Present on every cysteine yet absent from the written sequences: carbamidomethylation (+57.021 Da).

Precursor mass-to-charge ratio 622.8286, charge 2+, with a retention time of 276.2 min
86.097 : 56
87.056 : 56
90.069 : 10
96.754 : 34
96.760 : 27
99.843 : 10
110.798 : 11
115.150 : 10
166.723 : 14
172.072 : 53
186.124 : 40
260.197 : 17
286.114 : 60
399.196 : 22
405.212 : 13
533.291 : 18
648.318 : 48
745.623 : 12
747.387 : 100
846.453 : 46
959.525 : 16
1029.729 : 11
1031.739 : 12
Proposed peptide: NGNLVVN[Deamidated]GSEIK (confident)
Molecular formula: C52H89N15O20 | Precursor error: +1.5 ppm | Explained intensity: 70% | Cleavages seen: 7 of 11 | Protein match: Glyceraldehyde-3-phosphate dehydrogenase (TRIADDRAFT_64020, B3RZS0) | Position in protein: 62-73 | Observed mass: 1243.643 Da
Peak identities:
260.197 y2+
533.291 y5+
648.318 y6+
747.387 y7+
846.453 y8+
959.525 y9+
172.072 b2+
286.114 b3+
399.196 b4+
87.056 a1+
86.097 immonium L/I

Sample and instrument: Species: Trichoplax sp. H2. The sample: material: whole animals. Proteolysis: trypsin. Fragment spectra were generated by HCD and measured on Q Exactive.